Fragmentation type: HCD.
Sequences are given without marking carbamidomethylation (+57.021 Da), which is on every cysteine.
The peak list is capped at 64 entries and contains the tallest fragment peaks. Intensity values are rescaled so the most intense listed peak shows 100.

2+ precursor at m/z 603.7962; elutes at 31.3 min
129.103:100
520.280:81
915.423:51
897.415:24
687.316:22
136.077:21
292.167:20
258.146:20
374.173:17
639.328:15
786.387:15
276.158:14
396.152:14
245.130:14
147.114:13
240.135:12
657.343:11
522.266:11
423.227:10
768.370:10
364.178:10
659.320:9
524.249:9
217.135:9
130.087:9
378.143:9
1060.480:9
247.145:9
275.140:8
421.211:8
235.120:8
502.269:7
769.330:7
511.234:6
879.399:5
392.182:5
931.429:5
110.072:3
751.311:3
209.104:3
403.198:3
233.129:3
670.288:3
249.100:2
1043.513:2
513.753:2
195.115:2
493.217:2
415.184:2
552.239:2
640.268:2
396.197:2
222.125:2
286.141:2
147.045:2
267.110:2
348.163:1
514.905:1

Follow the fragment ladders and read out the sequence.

Precursor (2+) at m/z 603.7962: neutral mass 1205.578 Da.

y series, C-terminal residue first, counted from water plus a proton (19.018):
y1 147.114: +128.096 = K
y2 276.158: +129.044 = E
y3 423.227: +147.069 = F
y4 520.280: +97.053 = P
y5 657.343: +137.063 = H
y6 786.387: +129.044 = E
y7 915.423: +129.036 = E
y8 1043.513: +128.090 = K
Remaining mass between the last y ion and MH+: 163.07 = Y

Starting from a proton (1.007), the b series reads from the N-terminus:
b2 292.167: +291.160 = a gap that may be K + Y (this step gives no order)
b3 421.211: +129.044 = E
b5 687.316: +266.105 = a gap that may be E + H (this step gives no order)
b7 931.429: +244.113 = a gap that may be F + P, or L/I + M (this step gives no order)
b8 1060.480: +129.051 = E
The whole peptide (MH+ - H2O) lies 128.09 above the last b ion, matching K

Peptide: YKEEHPFEK | calculated mass: 1205.572 Da.

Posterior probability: 99%
Explained peaks: 147.114 [y1], 276.158 [y2], 423.227 [y3], 520.280 [y4], 657.343 [y5], 786.387 [y6], 915.423 [y7], 1043.513 [y8], 522.266 [y8^2], 292.167 [b2], 421.211 [b3], 687.316 [b5], 931.429 [b7], 1060.480 [b8], 129.103 [y1-H2O], 130.087 [y1-NH3], 258.146 [y2-H2O], 502.269 [y4-H2O], 639.328 [y5-H2O], 768.370 [y6-H2O], 897.415 [y7-H2O], 513.753 [y8-NH3^2], 275.140 [b2-NH3], 403.198 [b3-H2O], 670.288 [b5-NH3], 659.320 [a5], 217.135 [int. PF-CO], 235.120 [int. HP], 245.130 [int. PF], 249.100 [int. EH-H2O], 267.110 [int. EH], 374.173 [int. PFE], 378.143 [int. EEH-H2O], 396.152 [int. EEH], 511.234 [int. EHPF], 524.249 [int. KEEH], 110.072 [imm(H)], 136.077 [imm(Y)]